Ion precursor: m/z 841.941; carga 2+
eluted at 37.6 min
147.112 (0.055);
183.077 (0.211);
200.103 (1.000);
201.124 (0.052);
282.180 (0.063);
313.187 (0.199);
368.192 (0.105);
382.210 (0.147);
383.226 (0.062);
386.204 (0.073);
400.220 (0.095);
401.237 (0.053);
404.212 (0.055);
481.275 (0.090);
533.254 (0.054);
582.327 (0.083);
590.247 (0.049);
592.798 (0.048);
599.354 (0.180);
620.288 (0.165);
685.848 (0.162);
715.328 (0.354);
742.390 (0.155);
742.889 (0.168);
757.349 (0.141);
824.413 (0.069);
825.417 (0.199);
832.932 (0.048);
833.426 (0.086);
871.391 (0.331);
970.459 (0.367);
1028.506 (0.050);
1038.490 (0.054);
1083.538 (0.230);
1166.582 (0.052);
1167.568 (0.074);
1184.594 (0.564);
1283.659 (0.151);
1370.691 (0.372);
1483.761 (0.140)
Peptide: AQISVTLVNHSEQEK
Estimated probability: 99%
Close rivals: n/a
Mods: none | Molecular formula: C71H119N21O26 | Theoretical neutral mass: 1681.8635 Da | Cleavages seen: 12 of 14 | Species: Homo sapiens
Peak annotations: 147.112 is y1 | 183.077 is b2-NH3 | 200.103 is b2 | 201.124 is internal IS | 313.187 is b3 | 382.210 is b4-H2O | 386.204 is y3-H2O | 400.220 is b4 | 401.237 is internal ISVT | 404.212 is y3 | 481.275 is b5-H2O | 533.254 is y4 | 582.327 is b6-H2O | 592.798 is y10(2+) | 620.288 is y5 | 685.848 is y12(2+) | 742.390 is y13(2+) | 742.889 is y13(2+) M+1 | 757.349 is y6 | 832.932 is precursor-H2O(2+) | 833.426 is precursor-NH3(2+) | 871.391 is y7 | 970.459 is y8 | 1083.538 is y9 | 1166.582 is y10-H2O | 1167.568 is y10-NH3 | 1184.594 is y10 | 1283.659 is y11 | 1370.691 is y12 | 1483.761 is y13

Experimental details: The sample comes from Homo sapiens. The spectra were recorded with HCD fragmentation.